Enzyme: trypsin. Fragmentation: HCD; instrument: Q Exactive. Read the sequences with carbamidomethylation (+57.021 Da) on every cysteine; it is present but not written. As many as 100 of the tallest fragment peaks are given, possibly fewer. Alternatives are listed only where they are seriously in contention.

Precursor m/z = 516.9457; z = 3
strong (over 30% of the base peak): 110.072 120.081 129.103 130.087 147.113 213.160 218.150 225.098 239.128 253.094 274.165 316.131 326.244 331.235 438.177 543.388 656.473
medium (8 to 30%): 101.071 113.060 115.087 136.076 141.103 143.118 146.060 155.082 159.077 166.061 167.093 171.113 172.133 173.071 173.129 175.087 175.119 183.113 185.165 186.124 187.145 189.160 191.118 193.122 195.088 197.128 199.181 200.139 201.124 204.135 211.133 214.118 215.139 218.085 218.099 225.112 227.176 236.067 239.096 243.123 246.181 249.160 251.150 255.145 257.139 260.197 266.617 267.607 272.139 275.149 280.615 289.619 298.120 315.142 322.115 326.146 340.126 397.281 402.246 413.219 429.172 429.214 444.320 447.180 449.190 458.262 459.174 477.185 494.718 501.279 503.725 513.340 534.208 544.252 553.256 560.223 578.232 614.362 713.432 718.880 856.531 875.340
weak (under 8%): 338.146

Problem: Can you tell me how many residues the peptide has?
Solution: 13 residues long.

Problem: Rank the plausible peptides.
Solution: DHSHTPW[Dioxidation]IVIIAK, 90%

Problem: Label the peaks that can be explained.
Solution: 147.113 y1 +K, 218.150 y2 +A, 331.235 y3 +I, 444.320 y4 +I, 543.388 y5 +V, 656.473 y6 +I, 253.094 b2 +DH, 340.126 b3 +S, 477.185 b4 +H, 239.096 b4 2+, 578.232 b5 +T, 289.619 b5 2+, 338.146 b6 2+ +P, 447.180 b7 2+ +W[Dioxidation], 503.725 b8 2+ +I, 553.256 b9 2+ +V, 129.103 y1-H2O, 130.087 y1-NH3, 200.139 y2-H2O, 201.124 y2-NH3, 322.115 b3-H2O, 459.174 b4-H2O, 560.223 b5-H2O, 280.615 b5-H2O 2+, 875.340 b7-H2O, 438.177 b7-H2O 2+, 494.718 b8-H2O 2+, 544.252 b9-H2O 2+, 225.098 a2, 449.190 a4, 326.146 internal-SHT, 326.244 internal-IVI, 397.281 internal-VIIA, 429.214 internal-PW[Dioxidation]I, 110.072 Imm-H

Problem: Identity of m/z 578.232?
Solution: That peak, m/z 578.232, is b5: the first 5 residues (DHSHT), charge 1+.